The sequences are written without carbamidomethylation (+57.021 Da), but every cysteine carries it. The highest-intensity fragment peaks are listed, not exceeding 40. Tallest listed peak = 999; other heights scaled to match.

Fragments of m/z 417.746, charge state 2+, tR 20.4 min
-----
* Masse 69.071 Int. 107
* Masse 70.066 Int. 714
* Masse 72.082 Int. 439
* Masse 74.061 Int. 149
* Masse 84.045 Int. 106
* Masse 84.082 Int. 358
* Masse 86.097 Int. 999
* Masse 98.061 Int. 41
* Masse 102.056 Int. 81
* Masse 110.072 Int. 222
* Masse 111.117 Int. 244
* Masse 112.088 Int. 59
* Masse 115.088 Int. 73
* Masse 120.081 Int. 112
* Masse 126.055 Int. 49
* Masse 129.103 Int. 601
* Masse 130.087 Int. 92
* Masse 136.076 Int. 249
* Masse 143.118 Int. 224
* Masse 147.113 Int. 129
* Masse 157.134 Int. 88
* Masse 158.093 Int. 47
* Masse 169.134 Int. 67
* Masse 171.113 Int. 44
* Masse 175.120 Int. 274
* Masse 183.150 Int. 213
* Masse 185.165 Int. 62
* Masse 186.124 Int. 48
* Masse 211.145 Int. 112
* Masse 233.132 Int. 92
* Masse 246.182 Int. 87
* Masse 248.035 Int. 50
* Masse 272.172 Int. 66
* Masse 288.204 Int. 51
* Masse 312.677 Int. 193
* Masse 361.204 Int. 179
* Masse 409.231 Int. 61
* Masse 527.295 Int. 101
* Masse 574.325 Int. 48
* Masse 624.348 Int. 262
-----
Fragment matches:
175.120	y1 +R
527.295	y5
624.348	y6 +P
312.677	y6^2
361.204	y7^2 +P
211.145	b2 +LP
158.093	y1-NH3
183.150	a2
409.231	p-NH3^2
70.066	P immonium
74.061	T immonium
86.097	L/I immonium
112.088	R-NH3 immonium
Putative peptide: LPPPTPGR
Probability correct: 95%
Alternatives: none found
Chemical formula: C38H63N11O10; Calculated mass: 833.4759 Da; Intensity explained: 47%; Cleavages seen: 4 of 7; Precursor neutral mass: 833.477 Da

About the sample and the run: The sample comes from Moorella thermoacetica ATCC 39073. The sample: strain: ATCC 39073; material: spores; treatment: sporulation at 55 °C; medium: meat liver agar; extract: total spore protein extract. The peptides result from digestion with trypsin. How were the spectra acquired? On Exactive Plus, using HCD.